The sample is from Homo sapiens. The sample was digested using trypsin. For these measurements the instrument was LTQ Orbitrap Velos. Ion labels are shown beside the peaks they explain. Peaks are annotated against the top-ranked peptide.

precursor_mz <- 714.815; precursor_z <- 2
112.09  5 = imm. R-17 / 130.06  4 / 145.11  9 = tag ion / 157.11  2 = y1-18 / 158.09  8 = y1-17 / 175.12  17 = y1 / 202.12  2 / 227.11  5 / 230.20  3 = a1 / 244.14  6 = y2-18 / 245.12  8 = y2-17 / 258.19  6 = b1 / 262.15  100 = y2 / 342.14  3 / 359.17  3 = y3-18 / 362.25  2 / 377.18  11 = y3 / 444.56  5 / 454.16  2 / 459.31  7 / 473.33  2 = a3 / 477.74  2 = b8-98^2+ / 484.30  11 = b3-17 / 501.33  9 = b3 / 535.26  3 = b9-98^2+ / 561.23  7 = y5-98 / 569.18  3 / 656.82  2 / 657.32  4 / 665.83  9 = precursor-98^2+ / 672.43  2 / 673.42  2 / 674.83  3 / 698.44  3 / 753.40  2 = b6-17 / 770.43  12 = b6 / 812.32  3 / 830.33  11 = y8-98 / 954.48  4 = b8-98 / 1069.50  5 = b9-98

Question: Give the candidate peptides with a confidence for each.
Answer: [+144.1021]-ISRPGDS[+79.9663]DDSR 99%

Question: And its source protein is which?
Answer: Heterogeneous nuclear ribonucleoprotein L (HNRNPL, P14866), residues 179 to 189.

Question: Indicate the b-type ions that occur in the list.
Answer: b1, b3 and b6.

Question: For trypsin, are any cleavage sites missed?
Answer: There are none.